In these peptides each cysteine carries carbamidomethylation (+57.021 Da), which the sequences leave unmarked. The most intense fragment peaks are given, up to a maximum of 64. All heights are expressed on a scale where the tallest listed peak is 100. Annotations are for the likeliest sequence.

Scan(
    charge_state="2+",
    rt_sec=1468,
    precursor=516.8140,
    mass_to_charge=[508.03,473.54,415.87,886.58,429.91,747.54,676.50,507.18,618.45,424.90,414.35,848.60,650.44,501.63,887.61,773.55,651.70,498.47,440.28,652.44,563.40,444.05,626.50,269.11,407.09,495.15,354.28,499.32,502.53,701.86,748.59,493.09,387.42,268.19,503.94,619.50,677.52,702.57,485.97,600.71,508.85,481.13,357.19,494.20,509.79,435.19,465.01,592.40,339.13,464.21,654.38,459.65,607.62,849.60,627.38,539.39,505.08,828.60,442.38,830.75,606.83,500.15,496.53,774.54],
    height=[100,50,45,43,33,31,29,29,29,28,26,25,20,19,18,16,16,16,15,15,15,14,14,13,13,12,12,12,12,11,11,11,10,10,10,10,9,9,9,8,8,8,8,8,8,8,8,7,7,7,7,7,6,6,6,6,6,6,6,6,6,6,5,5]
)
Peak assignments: y4 563.40 | y5 +L 676.50 | y6 +A 747.54 | y7 +T 848.60 | y7++ 424.90 | y8++ +P 473.54 | b4 357.19 | b6 +LR 626.50 | b7 +F 773.55 | b8 +L 886.58 | y7-H2O++ 415.87 | b3-H2O 268.19 | b4-H2O 339.13 | a5 442.38 | parent-H2O++ 508.03 | b6 iso1 627.38 | y5 iso1 677.52 | y6 iso1 748.59 | b7 iso1 774.54 | y7 iso1 849.60 | b8 iso1 887.61
Interpretation: SPTALRFLK
Posterior probability: 0.99
Modified residues: none
Elemental formula: C48H81N13O12
Theoretical neutral mass: 1031.6128 Da
Species: Bacillus subtilis
Neutral mass: 1031.613 Da
Order taken from the database: none

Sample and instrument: The sample analysed here came from Bacillus subtilis subsp. subtilis str. 168. The sample: strain: 168 trp+; material: cells (intracellular proteins); extract: Lys-C digest; method: LTQ Orbitrap Elite, CID. Fragmentation: CID. Fragment tolerance: 0.5 m/z.